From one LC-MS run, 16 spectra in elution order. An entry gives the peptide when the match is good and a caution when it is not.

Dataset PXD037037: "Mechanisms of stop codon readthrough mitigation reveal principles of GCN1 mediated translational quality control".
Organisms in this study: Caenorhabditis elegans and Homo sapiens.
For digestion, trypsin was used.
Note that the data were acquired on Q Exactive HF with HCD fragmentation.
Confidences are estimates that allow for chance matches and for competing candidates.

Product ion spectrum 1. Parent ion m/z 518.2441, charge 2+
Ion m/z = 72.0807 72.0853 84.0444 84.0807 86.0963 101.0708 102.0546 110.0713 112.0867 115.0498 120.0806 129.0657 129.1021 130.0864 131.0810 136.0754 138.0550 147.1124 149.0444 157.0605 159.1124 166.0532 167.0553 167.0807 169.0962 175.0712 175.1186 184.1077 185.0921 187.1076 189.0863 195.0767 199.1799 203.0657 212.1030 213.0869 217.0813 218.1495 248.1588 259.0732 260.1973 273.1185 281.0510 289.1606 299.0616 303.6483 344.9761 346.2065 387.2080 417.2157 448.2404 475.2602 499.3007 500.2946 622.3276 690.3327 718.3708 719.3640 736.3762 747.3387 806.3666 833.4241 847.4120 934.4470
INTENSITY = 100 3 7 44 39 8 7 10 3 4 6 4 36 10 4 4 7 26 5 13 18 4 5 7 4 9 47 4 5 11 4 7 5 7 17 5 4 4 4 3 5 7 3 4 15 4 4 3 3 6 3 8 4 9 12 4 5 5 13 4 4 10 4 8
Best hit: SDPNFK[Carboxymethyl]NR, moderate, 75%
Peaks accounted for: y1 at 175.1186 | y5 at 736.3762 | y4 at 622.3276 | y6 at 833.4241 | a2 at 175.0712 | y3 at 475.2602 | b2 at 203.0657 | y6++ at 417.2157 | Imm-F at 120.0806 | y2 at 289.1606 | Imm-R-NH3 at 112.0867

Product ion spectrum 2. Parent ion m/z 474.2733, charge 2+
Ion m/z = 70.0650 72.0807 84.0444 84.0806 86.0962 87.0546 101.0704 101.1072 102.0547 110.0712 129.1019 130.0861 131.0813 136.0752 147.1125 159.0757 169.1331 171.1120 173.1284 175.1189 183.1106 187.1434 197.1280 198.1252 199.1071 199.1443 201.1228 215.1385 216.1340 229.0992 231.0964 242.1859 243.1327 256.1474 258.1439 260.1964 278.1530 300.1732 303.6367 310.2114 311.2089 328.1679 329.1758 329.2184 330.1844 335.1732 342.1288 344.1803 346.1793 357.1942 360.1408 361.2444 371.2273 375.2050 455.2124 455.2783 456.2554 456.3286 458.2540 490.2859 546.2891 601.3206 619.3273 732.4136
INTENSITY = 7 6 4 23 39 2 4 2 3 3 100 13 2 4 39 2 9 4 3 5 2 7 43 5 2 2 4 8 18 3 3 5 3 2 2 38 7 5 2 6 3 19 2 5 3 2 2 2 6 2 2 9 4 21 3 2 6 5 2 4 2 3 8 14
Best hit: SKIETEIK, moderate, 80%
Peaks accounted for: y1-H2O at 129.1019 | Imm-L/I at 86.0962 | y1 at 147.1125 | y2 at 260.1964 | Imm-K-NH3 at 84.0806 | b2 at 216.1340 | y6 at 732.4136 | y1-NH3 at 130.0861 | y5 at 619.3273 | y2-H2O at 242.1859 | b3 at 329.2184 | b2-H2O at 198.1252 | Imm-E-H2O at 84.0444 | y4 at 490.2859 | y3-H2O at 371.2273 | Imm-E at 102.0547 | b3-H2O at 311.2089 | y5-H2O at 601.3206 | int(ETE-H2O) at 342.1288 | Imm-K at 101.1072 | b2-NH3 at 199.1071 | int(ETE) at 360.1408 | int(IET) at 344.1803

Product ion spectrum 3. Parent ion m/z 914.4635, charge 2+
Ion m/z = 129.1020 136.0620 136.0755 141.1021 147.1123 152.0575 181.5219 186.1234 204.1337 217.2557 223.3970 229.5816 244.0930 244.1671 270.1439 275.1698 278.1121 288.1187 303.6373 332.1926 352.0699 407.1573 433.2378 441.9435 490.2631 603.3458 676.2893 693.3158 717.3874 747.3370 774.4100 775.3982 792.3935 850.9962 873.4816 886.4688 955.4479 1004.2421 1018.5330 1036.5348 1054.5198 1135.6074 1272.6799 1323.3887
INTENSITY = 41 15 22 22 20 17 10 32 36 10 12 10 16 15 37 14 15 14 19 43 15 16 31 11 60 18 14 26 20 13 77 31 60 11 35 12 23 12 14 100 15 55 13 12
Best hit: YGGETK[Carbamidomethyl]VYVGNLGTGAGK, moderate, 70%
Peaks accounted for: y11 at 1036.5348 | y9 at 774.4100 | y6 at 490.2631 | b7 at 792.3935 | y12 at 1135.6074 | y4 at 332.1926 | y1-H2O at 129.1020 | y2 at 204.1337 | y10 at 873.4816 | y2-H2O at 186.1234 | y5 at 433.2378 | b6 at 693.3158 | b8 at 955.4479 | Imm-Y at 136.0755 | y8 at 717.3874 | y1 at 147.1123 | y7 at 603.3458 | int(GGE) at 244.0930 | b4 at 407.1573 | b9 at 1054.5198 | b3 at 278.1121 | int(GET) at 288.1187 | y11-H2O at 1018.5330 | y3 at 275.1698 | b6-NH3 at 676.2893

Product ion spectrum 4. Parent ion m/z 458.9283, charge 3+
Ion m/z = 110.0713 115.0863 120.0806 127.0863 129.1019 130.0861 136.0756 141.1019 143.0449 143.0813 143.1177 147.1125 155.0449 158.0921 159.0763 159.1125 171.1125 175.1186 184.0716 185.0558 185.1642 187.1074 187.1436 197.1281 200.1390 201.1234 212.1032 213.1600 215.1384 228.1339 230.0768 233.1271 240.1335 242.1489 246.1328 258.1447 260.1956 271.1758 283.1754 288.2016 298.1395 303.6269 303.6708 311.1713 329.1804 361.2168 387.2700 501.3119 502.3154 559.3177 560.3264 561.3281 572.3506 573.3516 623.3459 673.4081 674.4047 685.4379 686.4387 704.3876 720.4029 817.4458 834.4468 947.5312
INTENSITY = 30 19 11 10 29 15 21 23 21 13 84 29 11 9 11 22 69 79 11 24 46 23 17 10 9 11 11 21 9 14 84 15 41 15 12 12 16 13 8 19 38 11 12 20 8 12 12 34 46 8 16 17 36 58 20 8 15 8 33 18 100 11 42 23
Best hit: VAASVLNPYVK[Carboxymethyl]R, moderate, 75%
Peaks accounted for: y5 at 720.4029 | a2 at 143.1177 | y1 at 175.1186 | b2 at 171.1125 | y6 at 834.4468 | int(ASV-H2O) at 240.1335 | y7 at 947.5312 | Imm-Y at 136.0756 | b4-H2O at 311.1713 | y4 at 623.3459 | b3 at 242.1489 | y4-NH3++ at 303.6708 | int(ASV) at 258.1447 | y2 at 361.2168 | y1-NH3 at 158.0921 | b4 at 329.1804

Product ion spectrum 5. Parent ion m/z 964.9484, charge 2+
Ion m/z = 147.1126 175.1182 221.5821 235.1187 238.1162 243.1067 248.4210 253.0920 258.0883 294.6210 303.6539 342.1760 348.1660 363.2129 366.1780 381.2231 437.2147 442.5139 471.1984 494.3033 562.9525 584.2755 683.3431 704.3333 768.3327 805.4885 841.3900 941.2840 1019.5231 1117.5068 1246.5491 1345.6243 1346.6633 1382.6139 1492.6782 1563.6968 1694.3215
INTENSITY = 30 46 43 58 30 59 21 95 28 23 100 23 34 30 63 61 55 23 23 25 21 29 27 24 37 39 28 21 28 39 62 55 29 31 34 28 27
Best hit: HDIAFVEFEND[Dehydrated]GQAGAAR, very low, 35%
Peaks accounted for: b2 at 253.0920 | b3 at 366.1780 | y12 at 1246.5491 | b4 at 437.2147 | y13 at 1345.6243 | y1 at 175.1182 | y11 at 1117.5068 | y14 at 1492.6782 | b3-H2O at 348.1660 | b5 at 584.2755 | y9 at 841.3900 | y15 at 1563.6968 | b6 at 683.3431

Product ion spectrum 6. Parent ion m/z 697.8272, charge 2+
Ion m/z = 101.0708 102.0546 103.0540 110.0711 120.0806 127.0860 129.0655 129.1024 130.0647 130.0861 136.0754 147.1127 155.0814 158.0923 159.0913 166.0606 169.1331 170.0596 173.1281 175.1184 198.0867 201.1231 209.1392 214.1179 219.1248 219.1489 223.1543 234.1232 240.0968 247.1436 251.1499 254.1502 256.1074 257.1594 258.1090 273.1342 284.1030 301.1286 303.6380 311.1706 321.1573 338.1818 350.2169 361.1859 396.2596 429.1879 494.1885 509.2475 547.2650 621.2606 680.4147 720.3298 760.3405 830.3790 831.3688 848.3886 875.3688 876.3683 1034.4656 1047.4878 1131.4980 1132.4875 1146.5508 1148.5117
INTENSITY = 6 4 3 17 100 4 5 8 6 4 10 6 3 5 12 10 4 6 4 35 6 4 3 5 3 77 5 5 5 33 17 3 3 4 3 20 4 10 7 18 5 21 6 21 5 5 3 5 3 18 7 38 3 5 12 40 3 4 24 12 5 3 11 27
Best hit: FVNWQVD[Dehydrated]GEYR, moderate, 75% / FVNWQVDGE[Dehydrated]YR, very low, 15%
The site of the modification is ambiguous.
Source protein: Mitochondrial import receptor subunit TOM40 homolog (TOMM40, O96008) | Organism: Homo sapiens
Peaks accounted for, taking the likeliest candidate: Imm-F at 120.0806 | a2 at 219.1489 | y7 at 848.3886 | y6 at 720.3298 | y1 at 175.1184 | b2 at 247.1436 | y9 at 1148.5117 | y8 at 1034.4656 | y2 at 338.1818 | b3 at 361.1859 | int(NW-CO) at 273.1342 | y5 at 621.2606 | Imm-W at 159.0913 | y7-NH3 at 831.3688 | Imm-Y at 136.0754 | int(NW) at 301.1286 | Imm-Q at 101.0708 | int(NWQ) at 429.1879 | y2-NH3 at 321.1573 | int(VN) at 214.1179 | y1-NH3 at 158.0923 | y7-H2O at 830.3790 | Imm-E at 102.0546 | b4 at 547.2650

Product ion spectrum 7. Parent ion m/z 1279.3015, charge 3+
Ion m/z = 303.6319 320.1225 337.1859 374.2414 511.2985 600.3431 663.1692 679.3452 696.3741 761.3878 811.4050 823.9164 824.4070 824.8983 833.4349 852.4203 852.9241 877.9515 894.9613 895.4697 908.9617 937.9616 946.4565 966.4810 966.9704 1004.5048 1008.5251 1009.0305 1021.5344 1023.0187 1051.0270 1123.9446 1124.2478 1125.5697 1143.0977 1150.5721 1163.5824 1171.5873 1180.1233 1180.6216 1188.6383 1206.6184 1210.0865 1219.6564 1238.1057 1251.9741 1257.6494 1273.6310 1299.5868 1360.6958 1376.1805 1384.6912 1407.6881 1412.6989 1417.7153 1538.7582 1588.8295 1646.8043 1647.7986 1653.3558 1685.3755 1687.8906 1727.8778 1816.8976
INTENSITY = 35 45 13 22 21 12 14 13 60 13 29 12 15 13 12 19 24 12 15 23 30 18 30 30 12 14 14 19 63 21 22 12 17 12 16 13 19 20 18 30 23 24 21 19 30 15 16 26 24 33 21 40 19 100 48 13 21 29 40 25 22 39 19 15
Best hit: GDFFPPERPQQLPHGLGGIGM[Oxidation]GLGPGGQPIDANHLNK as its M+1 isotope, moderate, 65%
Peaks accounted for: b12 at 1412.6989 | y9 at 1021.5344 | y6 at 696.3741 | y14 at 1417.7153 | b3 at 320.1225 | b14 13C at 1647.7986 | a12 at 1384.6912 | y13 at 1360.6958 | b16++ at 908.9617 | b8 at 946.4565 | b24++ at 1238.1057 | y7 at 811.4050 | b14 at 1646.8043 | b15++ 13C at 852.9241 | b11 at 1299.5868 | y11 at 1206.6184 | b20++ at 1051.0270 | y3 at 374.2414 | y4 at 511.2985 | b15++ at 852.4203 | y18-CH4SO at 1727.8778 | b28++ at 1407.6881 | y24++ at 1163.5824 | b16 at 1816.8976 | y9-NH3 at 1004.5048 | y6-NH3 at 679.3452 | b14++ at 823.9164

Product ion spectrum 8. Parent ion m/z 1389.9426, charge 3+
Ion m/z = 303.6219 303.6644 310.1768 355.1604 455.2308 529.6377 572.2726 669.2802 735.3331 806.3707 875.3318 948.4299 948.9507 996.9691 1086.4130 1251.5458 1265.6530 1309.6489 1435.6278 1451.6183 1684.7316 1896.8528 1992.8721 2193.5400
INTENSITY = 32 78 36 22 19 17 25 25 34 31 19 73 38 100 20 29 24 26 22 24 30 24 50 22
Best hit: YQQLQNEEESGEPEQAAGDAPPPYSSISAESAAYFDYK as its M+1 isotope, low, 40% / YQQLQN[Deamidated]EEESGEPEQAAGDAPPPYSSISAESAAYFDYK, very low, 10%
Deamidation and a 13C precursor both add about 1 Da.
Peaks accounted for, taking the likeliest candidate: y18++ at 996.9691 | y17++ at 948.4299 | y2 at 310.1768 | y5 at 735.3331 | y6 at 806.3707 | y15-NH3 at 1684.7316 | y11 at 1251.5458 | y4 at 572.2726 | int(PEQ) at 355.1604 | int(PPPY) at 455.2308

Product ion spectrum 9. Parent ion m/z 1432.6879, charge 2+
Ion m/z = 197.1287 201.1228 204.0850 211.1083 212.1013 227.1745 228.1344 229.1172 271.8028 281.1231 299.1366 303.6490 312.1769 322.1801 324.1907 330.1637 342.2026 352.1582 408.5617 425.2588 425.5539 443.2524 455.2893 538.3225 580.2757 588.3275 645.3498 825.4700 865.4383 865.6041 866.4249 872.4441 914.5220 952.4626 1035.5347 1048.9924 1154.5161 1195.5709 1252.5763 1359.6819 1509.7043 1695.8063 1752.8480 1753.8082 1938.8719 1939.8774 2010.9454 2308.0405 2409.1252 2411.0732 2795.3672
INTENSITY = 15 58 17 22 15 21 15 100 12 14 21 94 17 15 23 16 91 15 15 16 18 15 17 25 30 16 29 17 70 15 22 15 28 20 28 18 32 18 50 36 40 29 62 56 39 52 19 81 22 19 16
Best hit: EVIITPNSAWGGEGSLGC[Carbamidomethyl]GIGYGYLHR as its M+1 isotope, very high, 98%
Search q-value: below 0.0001 | Source protein: Golgi reassembly-stacking protein 2 (GORASP2, Q9H8Y8) | Organism: Homo sapiens
Peaks accounted for: b2 at 229.1172 | b3 at 342.2026 | y22 at 2308.0405 | y7 at 865.4383 | a2 at 201.1228 | y18 13C at 1939.8774 | y11 at 1252.5763 | y14 at 1509.7043 | y18 at 1938.8719 | y22++ at 1154.5161 | y16 at 1695.8063 | y5 at 645.3498 | y9 at 1035.5347 | b5-H2O at 538.3225 | b3-H2O at 324.1907 | b2-H2O at 211.1083 | y23 at 2409.1252 | int(II) at 227.1745 | int(PNS) at 299.1366 | y10 at 1195.5709 | y20++ at 1048.9924 | y2 at 312.1769 | b4 at 455.2893 | y3 at 425.2588 | y4 at 588.3275 | int(PN) at 212.1013 | int(GIG) at 228.1344 | int(PNS-H2O) at 281.1231

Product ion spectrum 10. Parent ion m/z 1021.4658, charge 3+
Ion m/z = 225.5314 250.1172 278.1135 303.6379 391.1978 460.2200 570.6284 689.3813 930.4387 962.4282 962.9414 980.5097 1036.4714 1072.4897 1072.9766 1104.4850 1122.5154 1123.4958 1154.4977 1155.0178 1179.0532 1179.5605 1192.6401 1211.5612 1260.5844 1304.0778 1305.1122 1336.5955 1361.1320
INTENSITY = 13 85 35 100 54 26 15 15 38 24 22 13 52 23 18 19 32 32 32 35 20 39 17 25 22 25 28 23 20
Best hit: NYLSYLTAPDYSAFETDIM[Oxidation]RN[Deamidated]EFER, moderate, 65%
Peaks accounted for: a2 at 250.1172 | b3 at 391.1978 | b2 at 278.1135 | y19++ at 1155.0178 | b4-H2O at 460.2200 | y20++ at 1211.5612 | y18-CH4SO++ at 1072.4897 | y22++ at 1336.5955 | y15++ at 962.9414 | y18++ at 1104.4850

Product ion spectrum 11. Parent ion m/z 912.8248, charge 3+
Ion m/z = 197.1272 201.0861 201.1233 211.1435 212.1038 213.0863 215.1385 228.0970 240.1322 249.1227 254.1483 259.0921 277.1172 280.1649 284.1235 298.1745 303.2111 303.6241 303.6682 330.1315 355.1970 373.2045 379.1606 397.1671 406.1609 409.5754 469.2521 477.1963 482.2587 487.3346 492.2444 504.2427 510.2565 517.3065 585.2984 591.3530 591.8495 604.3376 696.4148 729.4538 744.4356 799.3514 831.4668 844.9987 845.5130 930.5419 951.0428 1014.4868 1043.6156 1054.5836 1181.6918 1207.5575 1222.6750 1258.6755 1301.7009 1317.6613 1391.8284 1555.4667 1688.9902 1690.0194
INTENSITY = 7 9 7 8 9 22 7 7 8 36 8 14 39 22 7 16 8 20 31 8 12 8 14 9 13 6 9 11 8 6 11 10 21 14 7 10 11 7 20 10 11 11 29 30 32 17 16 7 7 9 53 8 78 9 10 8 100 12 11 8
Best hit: FEEATGSIPDPSLPLPNQLEIALRK as its M+1 isotope, high, 90%
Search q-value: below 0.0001 | Source protein: Centrosomal protein of 290 kDa (CEP290, O15078) | Organism: Homo sapiens
Peaks accounted for: y12 at 1391.8284 | y10 at 1181.6918 | b2 at 277.1172 | a2 at 249.1227 | y15++ at 844.9987 | int(SIP-H2O) at 280.1649 | int(PDPSL) at 510.2565 | y12++ at 696.4148 | y17++ at 951.0428 | int(SIP) at 298.1745 | b3 at 406.1609 | int(GSIP) at 355.1970 | b4 at 477.1963 | y15 at 1688.9902 | y10++ 13C at 591.8495 | y13-NH3++ at 744.4356 | y6 at 729.4538 | y10++ at 591.3530 | int(PDPS) at 397.1671 | y2 at 303.2111 | y4 at 487.3346

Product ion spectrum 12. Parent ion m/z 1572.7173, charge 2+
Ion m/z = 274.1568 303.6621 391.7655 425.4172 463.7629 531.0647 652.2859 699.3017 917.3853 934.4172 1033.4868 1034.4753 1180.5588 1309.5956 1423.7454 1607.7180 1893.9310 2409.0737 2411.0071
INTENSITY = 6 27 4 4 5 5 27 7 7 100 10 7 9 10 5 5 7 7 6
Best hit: NSNFATVGAGSEDWVNAIEFVPGQPYC[Carbamidomethyl]GR as its M+2 isotope, low, 45% / N[Deamidated]SNFATVGAGSEDWVNAIEFVPGQPYC[Carbamidomethyl]GR as its M+1 isotope, very low, 5% / NSN[Deamidated]FATVGAGSEDWVNAIEFVPGQPYC[Carbamidomethyl]GR as its M+1 isotope, very low, 5%
Deamidation and a 13C precursor both add about 1 Da.
Peaks accounted for, taking the likeliest candidate: y8 at 934.4172 | y5 at 652.2859 | y9 at 1033.4868 | y11 at 1309.5956 | y10 at 1180.5588 | y8-NH3 at 917.3853 | y22 at 2409.0737

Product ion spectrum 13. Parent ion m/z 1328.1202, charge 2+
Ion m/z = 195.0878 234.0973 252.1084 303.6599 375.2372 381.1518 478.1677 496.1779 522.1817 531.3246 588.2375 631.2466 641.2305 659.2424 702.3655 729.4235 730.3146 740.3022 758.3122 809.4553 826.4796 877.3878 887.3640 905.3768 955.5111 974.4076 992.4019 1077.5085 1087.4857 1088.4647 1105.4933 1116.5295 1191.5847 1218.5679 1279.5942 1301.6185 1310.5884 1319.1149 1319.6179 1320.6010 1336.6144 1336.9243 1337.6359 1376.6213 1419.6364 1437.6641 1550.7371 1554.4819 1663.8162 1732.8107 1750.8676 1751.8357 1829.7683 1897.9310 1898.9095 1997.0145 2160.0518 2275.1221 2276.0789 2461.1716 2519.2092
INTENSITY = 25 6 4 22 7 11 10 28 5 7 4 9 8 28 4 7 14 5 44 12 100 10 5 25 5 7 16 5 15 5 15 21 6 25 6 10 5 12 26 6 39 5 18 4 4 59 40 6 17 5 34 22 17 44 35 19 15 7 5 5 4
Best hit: none found

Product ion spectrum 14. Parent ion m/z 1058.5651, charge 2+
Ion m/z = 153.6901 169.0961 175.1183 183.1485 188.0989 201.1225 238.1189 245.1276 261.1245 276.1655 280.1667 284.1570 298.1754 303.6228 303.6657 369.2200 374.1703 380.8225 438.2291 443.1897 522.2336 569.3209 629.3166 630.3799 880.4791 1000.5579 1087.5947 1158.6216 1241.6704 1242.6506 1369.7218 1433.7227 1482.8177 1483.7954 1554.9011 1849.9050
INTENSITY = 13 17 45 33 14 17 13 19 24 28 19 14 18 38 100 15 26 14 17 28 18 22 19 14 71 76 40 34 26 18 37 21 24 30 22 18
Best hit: ASPLSLLQM[Oxidation]ASPSGLC[Carbamidomethyl]VLVR as its M+1 isotope, high, 90%
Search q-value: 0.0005 | Source protein: Exonuclease 3'-5' domain-containing protein 2 (EXD2, Q9NVH0) | Organism: Homo sapiens
Peaks accounted for: y9 at 1000.5579 | y1 at 175.1183 | y10 at 1087.5947 | y13-CH4SO at 1369.7218 | y11 at 1158.6216 | y12-CH4SO at 1241.6704 | b6 at 569.3209 | y13 at 1433.7227 | int(SPL-H2O) at 280.1667 | int(SPL) at 298.1754 | b5-H2O at 438.2291 | b4 at 369.2200 | b3-H2O at 238.1189

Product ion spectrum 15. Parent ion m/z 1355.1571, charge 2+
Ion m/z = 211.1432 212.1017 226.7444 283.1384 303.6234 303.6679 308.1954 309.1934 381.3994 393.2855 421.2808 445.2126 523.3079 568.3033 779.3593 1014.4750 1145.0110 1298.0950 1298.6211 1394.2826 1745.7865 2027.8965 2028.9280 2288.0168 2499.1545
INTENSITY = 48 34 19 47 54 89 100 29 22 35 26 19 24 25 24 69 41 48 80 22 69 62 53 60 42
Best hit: LPPIPYPNAPC[Carbamidomethyl]FNNVAEYESFLR as its M+1 isotope, high, 85%
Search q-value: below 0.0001 | Source protein: U7 snRNA-associated Sm-like protein LSm11 (LSM11, P83369) | Organism: Homo sapiens
Peaks accounted for: b3 at 308.1954 | y14 at 1745.7865 | y8 at 1014.4750 | y17 at 2027.8965 | y19 at 2288.0168 | b2 at 211.1432 | y22++ at 1298.0950 | int(PNA) at 283.1384 | a4 at 393.2855 | int(PN) at 212.1017 | b4 at 421.2808

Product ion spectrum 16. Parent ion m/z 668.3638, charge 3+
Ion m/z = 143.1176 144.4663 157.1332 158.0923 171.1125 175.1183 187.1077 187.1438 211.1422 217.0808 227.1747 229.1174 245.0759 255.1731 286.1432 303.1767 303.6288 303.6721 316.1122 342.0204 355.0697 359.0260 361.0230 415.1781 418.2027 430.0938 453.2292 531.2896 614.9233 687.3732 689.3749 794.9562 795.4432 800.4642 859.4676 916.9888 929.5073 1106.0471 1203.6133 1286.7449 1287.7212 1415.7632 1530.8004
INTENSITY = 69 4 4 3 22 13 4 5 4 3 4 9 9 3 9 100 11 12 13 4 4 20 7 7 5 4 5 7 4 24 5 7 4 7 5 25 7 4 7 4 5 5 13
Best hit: AVDEAVILLQEIGVLDQR + a sodium ion in place of a proton (+21.982 Da) (site open), high, 90%
Source protein: ATP-dependent RNA helicase DHX30 (DHX30, Q7L2E3) | Organism: Homo sapiens
Peaks accounted for: y2 at 303.1767 | a2 at 143.1176 | y16++ at 916.9888 | y6 at 687.3732 | b2 at 171.1125 | y1 at 175.1183 | int(DEA) at 316.1122 | int(DE) at 245.0759 | b3 at 286.1432 | int(LD) at 229.1174 | b4 at 415.1781 | y7 at 800.4642 | y14++ at 794.9562 | b11 at 1203.6133 | y4 at 531.2896 | y11-H2O at 1287.7212 | y15++ at 859.4676 | y3 at 418.2027 | int(IL) at 227.1747 | int(DE-CO) at 217.0808 | y1-NH3 at 158.0923